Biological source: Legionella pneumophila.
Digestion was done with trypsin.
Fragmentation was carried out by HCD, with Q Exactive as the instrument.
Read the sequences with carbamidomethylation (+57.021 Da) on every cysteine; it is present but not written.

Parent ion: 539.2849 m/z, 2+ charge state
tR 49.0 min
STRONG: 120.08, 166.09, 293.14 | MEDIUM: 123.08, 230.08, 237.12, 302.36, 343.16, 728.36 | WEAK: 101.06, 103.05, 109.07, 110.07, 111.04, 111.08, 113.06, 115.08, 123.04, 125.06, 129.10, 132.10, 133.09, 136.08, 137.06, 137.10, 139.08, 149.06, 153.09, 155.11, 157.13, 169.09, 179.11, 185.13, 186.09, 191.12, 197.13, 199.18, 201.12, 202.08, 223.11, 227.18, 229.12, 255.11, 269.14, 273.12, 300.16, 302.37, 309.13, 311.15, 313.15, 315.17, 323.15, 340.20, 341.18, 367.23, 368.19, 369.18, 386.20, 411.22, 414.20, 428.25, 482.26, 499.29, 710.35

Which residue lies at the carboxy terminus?
F (phenylalanine).

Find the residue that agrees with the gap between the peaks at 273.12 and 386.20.
The separation is 113.08, consistent with leucine or isoleucine (L/I) at residue mass 113.08.

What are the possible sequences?
ANSLINDLAF
Confidence: secure
Could also be: none close

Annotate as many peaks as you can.
- y1 +F, 166.09
- y2 +A, 237.12
- b2 +AN, 186.09
- b3 +S, 273.12
- b4 +L, 386.20
- b5 +I, 499.29
- b7 +ND, 728.36
- b3-H2O, 255.11
- b4-H2O, 368.19
- b4-NH3, 369.18
- b5-NH3, 482.26
- b7-H2O, 710.35
- int(LA-CO), 157.13
- int(LA), 185.13
- int(LI-CO), 199.18
- int(SL), 201.12
- int(NS), 202.08
- int(LI), 227.18
- int(DL), 229.12
- int(ND), 230.08
- int(DLA), 300.16
- int(NSL), 315.17
- int(IND), 343.16
- int(NDLA), 414.20
- int(NSLI), 428.25
- imm. F, 120.08